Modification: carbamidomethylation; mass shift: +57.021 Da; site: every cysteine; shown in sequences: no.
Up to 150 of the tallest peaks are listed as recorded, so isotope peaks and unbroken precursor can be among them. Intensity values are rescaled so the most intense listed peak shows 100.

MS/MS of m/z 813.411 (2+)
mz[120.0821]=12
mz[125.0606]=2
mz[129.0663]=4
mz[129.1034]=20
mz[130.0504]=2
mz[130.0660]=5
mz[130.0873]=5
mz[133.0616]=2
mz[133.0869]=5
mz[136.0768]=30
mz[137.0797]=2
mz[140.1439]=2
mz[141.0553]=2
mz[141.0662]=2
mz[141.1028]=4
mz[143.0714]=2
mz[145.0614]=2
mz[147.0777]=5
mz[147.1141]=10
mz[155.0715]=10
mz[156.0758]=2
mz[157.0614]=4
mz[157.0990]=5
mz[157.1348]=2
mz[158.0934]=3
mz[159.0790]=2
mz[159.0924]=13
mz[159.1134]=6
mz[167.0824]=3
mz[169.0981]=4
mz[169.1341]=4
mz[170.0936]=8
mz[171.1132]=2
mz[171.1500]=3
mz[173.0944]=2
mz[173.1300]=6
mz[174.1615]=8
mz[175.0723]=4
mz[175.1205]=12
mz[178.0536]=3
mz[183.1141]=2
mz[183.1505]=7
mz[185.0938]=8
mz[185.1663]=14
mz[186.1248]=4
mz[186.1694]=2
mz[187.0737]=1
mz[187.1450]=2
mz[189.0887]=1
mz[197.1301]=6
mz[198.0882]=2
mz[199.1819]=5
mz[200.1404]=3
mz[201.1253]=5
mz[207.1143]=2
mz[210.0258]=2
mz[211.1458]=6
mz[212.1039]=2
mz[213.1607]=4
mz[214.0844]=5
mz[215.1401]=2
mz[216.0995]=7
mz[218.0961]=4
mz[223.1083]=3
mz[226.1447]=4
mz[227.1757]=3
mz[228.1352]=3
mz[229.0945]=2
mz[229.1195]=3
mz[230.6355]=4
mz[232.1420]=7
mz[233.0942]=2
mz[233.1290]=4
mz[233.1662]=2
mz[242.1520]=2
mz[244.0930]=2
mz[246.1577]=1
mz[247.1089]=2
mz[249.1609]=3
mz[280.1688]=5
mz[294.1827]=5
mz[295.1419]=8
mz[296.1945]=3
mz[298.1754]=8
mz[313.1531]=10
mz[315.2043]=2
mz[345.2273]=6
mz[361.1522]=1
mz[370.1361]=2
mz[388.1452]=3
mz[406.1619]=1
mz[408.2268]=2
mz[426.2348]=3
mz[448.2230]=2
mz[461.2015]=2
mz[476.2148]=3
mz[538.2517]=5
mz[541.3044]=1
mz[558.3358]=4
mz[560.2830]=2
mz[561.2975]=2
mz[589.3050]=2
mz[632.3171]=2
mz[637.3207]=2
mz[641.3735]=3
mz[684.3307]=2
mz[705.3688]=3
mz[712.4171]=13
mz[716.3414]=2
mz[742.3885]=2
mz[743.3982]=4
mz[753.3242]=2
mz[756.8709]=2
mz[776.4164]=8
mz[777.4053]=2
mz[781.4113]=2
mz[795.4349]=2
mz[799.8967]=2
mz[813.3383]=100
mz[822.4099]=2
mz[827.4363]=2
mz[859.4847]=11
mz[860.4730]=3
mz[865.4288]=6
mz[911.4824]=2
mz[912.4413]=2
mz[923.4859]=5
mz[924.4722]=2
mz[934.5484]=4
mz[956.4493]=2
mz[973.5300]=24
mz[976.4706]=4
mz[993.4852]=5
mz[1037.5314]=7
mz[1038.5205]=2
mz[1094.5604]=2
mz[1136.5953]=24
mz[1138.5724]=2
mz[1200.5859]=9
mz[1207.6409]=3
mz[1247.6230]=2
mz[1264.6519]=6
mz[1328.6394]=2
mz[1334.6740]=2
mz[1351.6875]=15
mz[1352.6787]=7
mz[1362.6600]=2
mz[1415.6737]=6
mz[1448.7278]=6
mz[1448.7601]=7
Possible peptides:
1. LPSQYNFAM[Oxidation]NVLGR | high
Modified residues: oxidation on M9
Protein: Nuclear pore membrane glycoprotein 210 (NUP210, Q8TEM1)
Species: Homo sapiens
Measured neutral mass: 1624.807 Da
Residues the ladder does not order: N10-V11
Explained peaks: 120.0821 imm F, 136.0768 imm Y, 137.0797 imm Y 13C, 158.0934 y1-NH3, 175.1205 y1, 183.1505 a2, 211.1458 b2, 232.1420 y2, 280.1688 b3-H2O, 295.1419 PSQ-H2O internal, 298.1754 b3, 313.1531 PSQ internal, 345.2273 y3, 408.2268 b4-H2O, 426.2348 b4, 476.2148 PSQY internal, 541.3044 y5-NH3, 558.3358 y5, 589.3050 b5, 641.3735 y6-CH4SO, 705.3688 y6, 712.4171 y7-CH4SO, 756.8709 y13 2+, 776.4164 y7, 781.4113 parent-CH4SO 2+, 859.4847 y8-CH4SO, 923.4859 y8, 973.5300 y9-CH4SO, 1037.5314 y9, 1136.5953 y10-CH4SO, 1200.5859 y10, 1264.6519 y11-CH4SO, 1328.6394 y11, 1351.6875 y12-CH4SO, 1415.6737 y12

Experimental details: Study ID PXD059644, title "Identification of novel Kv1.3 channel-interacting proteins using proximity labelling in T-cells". The sample was prepared from Homo sapiens. Experimental condition: strain: Jurkat clone E6-1; material: cells; medium: RPMI-1640 with 10% FBS. The proteins underwent trypsin digestion. What were the spectra measured on? Q Exactive. Multiply charged fragments may be listed at their singly charged m/z, since the data were charge-deconvoluted.